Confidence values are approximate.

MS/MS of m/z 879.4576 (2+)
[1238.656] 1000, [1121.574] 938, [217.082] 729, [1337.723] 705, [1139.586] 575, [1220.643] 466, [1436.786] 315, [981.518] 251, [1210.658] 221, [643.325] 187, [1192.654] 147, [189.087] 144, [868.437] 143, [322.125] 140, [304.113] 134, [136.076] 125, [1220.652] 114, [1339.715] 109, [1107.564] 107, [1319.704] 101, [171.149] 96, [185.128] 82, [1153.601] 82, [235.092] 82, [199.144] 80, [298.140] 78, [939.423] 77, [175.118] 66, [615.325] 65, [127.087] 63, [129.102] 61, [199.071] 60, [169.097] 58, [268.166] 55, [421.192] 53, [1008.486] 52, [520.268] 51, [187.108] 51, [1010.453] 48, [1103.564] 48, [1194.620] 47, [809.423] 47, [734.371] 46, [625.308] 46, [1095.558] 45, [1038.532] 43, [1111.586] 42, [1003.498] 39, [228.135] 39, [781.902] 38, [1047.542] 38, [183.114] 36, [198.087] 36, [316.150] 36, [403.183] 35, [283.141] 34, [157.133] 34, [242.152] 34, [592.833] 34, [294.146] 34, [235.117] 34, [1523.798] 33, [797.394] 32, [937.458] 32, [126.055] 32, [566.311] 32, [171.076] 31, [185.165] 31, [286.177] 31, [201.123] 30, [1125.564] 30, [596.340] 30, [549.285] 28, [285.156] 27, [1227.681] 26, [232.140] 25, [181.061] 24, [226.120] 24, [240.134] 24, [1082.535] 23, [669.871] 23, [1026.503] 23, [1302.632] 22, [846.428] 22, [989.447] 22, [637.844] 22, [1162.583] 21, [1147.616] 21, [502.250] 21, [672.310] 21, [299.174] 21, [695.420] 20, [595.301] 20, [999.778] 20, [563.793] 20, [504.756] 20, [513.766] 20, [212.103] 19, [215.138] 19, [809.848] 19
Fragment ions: b12 = 1238.656 | b11-H2O = 1121.574 | y2-H2O = 217.082 | b13 = 1337.723 | b11 = 1139.586 | b12-H2O = 1220.643 | b14 = 1436.786 | b9 = 981.518 | a12 = 1210.658 | b6 = 643.325 | b8 = 868.437 | y3 = 322.125 | y3-H2O = 304.113 | b13-H2O = 1319.704 | internal VV-CO = 171.149 | b2 = 185.128 | y2 = 235.092 | internal VV = 199.144 | internal VSE-H2O = 298.140 | a6 = 615.325 | internal VS-H2O = 169.097 | internal VVS-H2O = 268.166 | y4 = 421.192 | y5 = 520.268 | internal VS = 187.108 | b6-H2O = 625.308 | b10 = 1038.532 | a11 = 1111.586 | internal TV-H2O = 183.114 | internal VSE = 316.150 | y4-H2O = 403.183 | a2 = 157.133 | internal QI = 242.152 | internal HP = 235.117 | internal VVS = 286.177 | internal TV = 201.123 | internal PQIGTV = 596.340 | internal PQ = 226.120 | y5-H2O = 502.250 | internal QIG = 299.174
Best hit: IASFSHPQIGTVVVSES
Chance of being right: 0.99
Molecular formula: C78H124N20O26
Mass error: +0.6 ppm
Intensity explained: 73%
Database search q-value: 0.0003
Residues whose order the peaks leave open: I1-A2, S3-H6, P7-Q8, E16-S17

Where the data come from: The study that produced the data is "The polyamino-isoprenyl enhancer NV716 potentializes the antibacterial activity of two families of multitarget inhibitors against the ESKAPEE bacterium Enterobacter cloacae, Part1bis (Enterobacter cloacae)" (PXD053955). Biological source: Enterobacter cloacae. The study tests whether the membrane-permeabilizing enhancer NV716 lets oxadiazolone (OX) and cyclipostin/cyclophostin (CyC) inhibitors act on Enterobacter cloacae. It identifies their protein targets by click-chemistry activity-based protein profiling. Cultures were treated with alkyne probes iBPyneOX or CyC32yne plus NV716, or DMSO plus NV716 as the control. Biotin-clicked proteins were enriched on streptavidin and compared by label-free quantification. Experimental condition: strain: ATCC 23355; material: cell lysate; extract: streptavidin enrichment of click-labelled proteins. Digestion: trypsin. Mass spectrometer: Q Exactive Plus. The peak lists were processed by MaxQuant, which moves fragments of known charge to their 1+ m/z.